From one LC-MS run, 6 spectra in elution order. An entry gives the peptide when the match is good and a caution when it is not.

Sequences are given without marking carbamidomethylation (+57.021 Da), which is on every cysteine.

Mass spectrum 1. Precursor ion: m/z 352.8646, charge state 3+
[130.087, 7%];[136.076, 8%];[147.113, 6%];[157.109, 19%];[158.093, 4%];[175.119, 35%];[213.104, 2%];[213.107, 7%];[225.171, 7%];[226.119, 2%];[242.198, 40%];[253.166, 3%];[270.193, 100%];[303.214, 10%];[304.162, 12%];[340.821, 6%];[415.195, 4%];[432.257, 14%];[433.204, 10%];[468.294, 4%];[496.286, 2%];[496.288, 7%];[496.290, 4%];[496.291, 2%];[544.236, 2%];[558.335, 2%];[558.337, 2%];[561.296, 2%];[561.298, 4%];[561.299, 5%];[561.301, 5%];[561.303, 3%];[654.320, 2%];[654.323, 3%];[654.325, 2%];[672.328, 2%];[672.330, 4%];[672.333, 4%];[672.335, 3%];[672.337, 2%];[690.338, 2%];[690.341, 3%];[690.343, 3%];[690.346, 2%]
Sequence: RLPEEQ(+0.98)RK
Match probability: 99%
Competing matches: nothing close
Theoretical neutral mass: 1055.5724 Da; Neutral mass: 1055.572 Da
Identified fragments: [(130.09, "y1-NH3+"), (147.11, "y1+"), (175.12, "b3-H2O++"), (242.20, "a2+"), (253.17, "b2-NH3+"), (270.19, "b2+"), (303.21, "y2+"), (304.16, "b5-H2O++"), (415.20, "int EQ(+0.98)R"), (432.26, "y3+"), (468.29, "a4+"), (496.29, "b4+"), (544.24, "int EEQ(+0.98)R"), (561.30, "y4+"), (672.33, "y5-H2O+"), (690.34, "y5+")]

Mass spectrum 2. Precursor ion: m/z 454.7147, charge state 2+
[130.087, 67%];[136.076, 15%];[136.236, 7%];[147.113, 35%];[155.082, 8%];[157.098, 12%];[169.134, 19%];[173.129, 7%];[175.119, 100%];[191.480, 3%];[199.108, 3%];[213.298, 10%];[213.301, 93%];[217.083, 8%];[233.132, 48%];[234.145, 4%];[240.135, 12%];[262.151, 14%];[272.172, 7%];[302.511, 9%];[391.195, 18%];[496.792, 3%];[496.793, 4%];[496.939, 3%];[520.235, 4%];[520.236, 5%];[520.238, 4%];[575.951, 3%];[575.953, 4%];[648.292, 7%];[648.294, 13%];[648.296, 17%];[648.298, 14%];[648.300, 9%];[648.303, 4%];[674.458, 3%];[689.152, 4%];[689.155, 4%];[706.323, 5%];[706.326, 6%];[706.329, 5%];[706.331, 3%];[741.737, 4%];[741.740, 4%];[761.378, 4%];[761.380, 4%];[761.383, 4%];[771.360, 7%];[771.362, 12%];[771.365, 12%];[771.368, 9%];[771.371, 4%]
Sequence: M(+15.99)IQQ(+0.98)ESR
Match probability: 98%
Competing matches: nothing close
Theoretical neutral mass: 907.4069 Da; Neutral mass: 907.415 Da
Identified fragments: [(175.12, "y1+"), (233.13, "a2+"), (262.15, "y2+"), (391.20, "y3+"), (520.24, "y4+"), (648.29, "y5+"), (761.38, "y6+")]

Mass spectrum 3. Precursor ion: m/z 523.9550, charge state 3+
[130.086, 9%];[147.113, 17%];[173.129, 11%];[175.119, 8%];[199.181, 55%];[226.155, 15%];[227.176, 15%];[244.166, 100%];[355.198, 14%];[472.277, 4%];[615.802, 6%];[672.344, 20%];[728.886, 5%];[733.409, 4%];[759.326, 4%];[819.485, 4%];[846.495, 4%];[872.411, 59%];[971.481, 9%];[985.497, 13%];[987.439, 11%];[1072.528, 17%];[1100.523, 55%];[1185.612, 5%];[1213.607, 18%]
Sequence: ILIGDRDVTDVQ(+0.98)PK
Match probability: 85%
Competing matches: none of these [15%]
Theoretical neutral mass: 1568.8410 Da; Neutral mass: 1568.843 Da
Identified fragments: [(130.09, "y1-NH3+"), (147.11, "y1+"), (199.18, "a2+"), (226.16, "y2-H2O+"), (227.18, "b2+"), (244.17, "y2+"), (355.20, "y3-H2O+"), (472.28, "y4+"), (615.80, "y11++"), (672.34, "y12++"), (728.89, "y13++")]

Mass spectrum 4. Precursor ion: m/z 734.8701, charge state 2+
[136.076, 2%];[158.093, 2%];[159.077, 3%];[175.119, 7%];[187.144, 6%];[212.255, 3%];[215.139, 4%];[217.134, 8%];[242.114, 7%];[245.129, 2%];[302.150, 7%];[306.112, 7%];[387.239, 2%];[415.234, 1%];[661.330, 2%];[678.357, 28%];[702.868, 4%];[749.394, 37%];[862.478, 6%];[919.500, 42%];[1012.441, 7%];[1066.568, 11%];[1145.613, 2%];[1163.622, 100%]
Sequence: SAM(+15.99)PFGIAPTGFTR
Match probability: 99%
Competing matches: nothing close
Theoretical neutral mass: 1467.7180 Da; Neutral mass: 1467.726 Da; Peptide ends: one end was not made by the enzyme
Identified fragments: [(158.09, "y1-NH3+"), (159.08, "b2+"), (175.12, "y1+"), (217.13, "int PF-CO"), (242.11, "b3-CH4SO+"), (245.13, "int PF"), (302.15, "int PFG"), (306.11, "b3+"), (415.23, "int PFGI"), (661.33, "y6-NH3+"), (678.36, "y6+"), (702.87, "precursor-CH4SO++"), (749.39, "y7+"), (862.48, "y8+"), (919.50, "y9+"), (1066.57, "y10+"), (1145.61, "y11-H2O+"), (1163.62, "y11+")]

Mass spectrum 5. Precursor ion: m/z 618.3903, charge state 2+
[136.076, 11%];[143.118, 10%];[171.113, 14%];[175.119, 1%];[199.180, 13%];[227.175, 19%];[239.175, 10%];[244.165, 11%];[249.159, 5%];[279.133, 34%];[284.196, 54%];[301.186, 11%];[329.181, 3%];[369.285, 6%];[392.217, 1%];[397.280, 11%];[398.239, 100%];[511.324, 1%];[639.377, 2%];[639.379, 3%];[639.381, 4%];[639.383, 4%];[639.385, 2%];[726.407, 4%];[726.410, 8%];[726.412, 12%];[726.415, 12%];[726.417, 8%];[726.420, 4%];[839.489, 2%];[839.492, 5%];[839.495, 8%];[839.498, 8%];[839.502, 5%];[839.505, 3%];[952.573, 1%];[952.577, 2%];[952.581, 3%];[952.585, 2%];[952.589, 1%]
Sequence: GVLLVNGAIPGPK at M+1
Match probability: 30%
Competing matches: none of these [70%]
Neutral mass: 1234.766 Da (M+1 peak)
Identified fragments: [(244.17, "y2+"), (301.19, "y3+"), (398.24, "y4+"), (511.32, "y5+"), (639.38, "y7+")]

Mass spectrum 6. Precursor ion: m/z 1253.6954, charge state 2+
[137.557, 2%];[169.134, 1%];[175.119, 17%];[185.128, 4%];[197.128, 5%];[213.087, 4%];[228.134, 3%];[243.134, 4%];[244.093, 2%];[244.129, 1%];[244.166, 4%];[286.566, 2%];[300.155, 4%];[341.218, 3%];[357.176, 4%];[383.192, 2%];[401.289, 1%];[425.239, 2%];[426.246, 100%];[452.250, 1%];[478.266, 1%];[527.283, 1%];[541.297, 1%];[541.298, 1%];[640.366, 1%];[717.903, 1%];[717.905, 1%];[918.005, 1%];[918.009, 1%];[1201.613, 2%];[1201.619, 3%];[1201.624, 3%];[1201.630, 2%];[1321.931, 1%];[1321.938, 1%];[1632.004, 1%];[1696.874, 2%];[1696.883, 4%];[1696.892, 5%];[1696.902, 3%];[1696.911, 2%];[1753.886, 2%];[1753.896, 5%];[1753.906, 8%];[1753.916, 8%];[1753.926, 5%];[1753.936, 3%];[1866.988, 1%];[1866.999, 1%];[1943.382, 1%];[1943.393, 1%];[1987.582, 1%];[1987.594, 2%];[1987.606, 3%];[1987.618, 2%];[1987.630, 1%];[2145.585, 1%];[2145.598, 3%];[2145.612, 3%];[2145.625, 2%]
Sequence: ENLLAVLGPGEIVGELTLFDPGPR
Match probability: 90%
Competing matches: nothing close
Theoretical neutral mass: 2505.3479 Da; Neutral mass: 2505.376 Da
Identified fragments: [(175.12, "y1+"), (185.13, "int LA"), (213.09, "int DP"), (228.13, "int NL"), (243.13, "int EI"), (244.09, "b2+"), (300.16, "int GEI"), (341.22, "int NLL"), (357.18, "b3+"), (426.25, "y4+"), (452.25, "b4-H2O+"), (541.30, "b5+"), (640.37, "b6+"), (1201.62, "y11+"), (1696.89, "y16+"), (1753.92, "y17+"), (1867.00, "y18+")]

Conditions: Digestion of the proteins employed trypsin. The mass spectrometer used for acquisition was Q Exactive HF.